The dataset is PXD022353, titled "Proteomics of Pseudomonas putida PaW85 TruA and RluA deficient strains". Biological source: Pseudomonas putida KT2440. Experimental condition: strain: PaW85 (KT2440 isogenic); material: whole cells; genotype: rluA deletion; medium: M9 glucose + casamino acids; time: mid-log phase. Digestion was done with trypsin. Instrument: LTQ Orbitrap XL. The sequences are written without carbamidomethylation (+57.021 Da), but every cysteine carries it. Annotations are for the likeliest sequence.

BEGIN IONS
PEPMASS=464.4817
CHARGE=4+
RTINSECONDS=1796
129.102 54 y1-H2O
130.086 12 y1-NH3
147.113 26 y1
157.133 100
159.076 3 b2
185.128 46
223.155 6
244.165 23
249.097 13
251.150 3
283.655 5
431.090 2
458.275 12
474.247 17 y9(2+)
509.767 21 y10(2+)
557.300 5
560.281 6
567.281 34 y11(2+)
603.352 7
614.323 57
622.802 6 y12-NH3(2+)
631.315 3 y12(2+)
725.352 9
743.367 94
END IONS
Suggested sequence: GTQHVAQDAGNRDTGTVK [probable]
Modified residues: none; Calculated monoisotopic mass: 1853.8980 Da; Error: -0.2 ppm; Matched intensity: 31%; Bond coverage: 6 of 17; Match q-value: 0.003; Measured neutral mass: 1853.898 Da